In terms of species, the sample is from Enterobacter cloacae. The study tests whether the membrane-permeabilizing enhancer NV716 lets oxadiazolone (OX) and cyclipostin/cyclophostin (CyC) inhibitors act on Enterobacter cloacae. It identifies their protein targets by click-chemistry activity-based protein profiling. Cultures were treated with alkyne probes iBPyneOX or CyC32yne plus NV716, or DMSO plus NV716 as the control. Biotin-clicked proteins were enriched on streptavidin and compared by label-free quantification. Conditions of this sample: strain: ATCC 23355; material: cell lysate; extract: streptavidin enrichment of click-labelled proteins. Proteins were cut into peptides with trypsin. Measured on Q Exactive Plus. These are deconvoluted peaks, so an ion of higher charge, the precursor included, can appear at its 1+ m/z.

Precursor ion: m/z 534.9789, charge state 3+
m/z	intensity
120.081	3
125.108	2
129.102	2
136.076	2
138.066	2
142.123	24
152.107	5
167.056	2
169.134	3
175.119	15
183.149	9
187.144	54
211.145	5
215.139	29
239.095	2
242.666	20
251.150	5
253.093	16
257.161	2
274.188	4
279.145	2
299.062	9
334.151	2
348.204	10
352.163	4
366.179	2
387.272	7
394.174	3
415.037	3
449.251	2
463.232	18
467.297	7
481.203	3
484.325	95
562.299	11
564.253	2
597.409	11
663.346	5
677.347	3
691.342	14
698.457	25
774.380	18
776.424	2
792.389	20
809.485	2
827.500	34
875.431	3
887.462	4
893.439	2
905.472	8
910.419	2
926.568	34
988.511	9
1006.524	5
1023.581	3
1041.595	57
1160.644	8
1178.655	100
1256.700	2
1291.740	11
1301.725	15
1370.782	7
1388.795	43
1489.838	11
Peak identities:
- 1178.66: y(10)+
- 484.33: y(4)+
- 1041.60: y(9)+
- 187.14: a(2)+
- 1388.80: y(12)+
- 827.50: y(7)+
- 926.57: y(8)+
- 215.14: b(2)+
- 698.46: y(6)+
- 242.67: y(4)++
- 463.23: int(PLHD)
- 253.09: int(HD)
- 175.12: y(1)+
- 691.34: int(PLHDVE)
- 1291.74: y(11)+
- 597.41: y(5)+
- 1489.84: y(13)+
- 562.30: int(PLHDV)
- 348.20: int(PLH)
- 183.15: int(PL-CO)
- 988.51: b(9)-H2O+
- 1160.64: y(10)-H2O+
- 905.47: b(8)+
- 1370.78: y(12)-H2O+
- 387.27: y(3)+
- 467.30: y(4)-NH3+
- 1006.52: b(9)+
- 251.15: int(LH)
- 211.15: int(PL)
- 887.46: b(8)-H2O+
- 274.19: y(2)+
- 352.16: int(HDV)
- 481.20: int(HDVE)
- 1023.58: y(9)-H2O+
- 776.42: b(7)+
- 257.16: y(2)-NH3+
- 809.49: y(7)-H2O+
- 366.18: int(LHD)
- 449.25: int(TPLH)
Matches: {"ITPLHDVETLPLVR": 0.99}
Mods: none
Molecular formula: C73H123N19O21
Monoisotopic mass: 1601.9141 Da
Explained intensity: 83%
Bond coverage: 13 of 13
Measured neutral mass: 1601.915 Da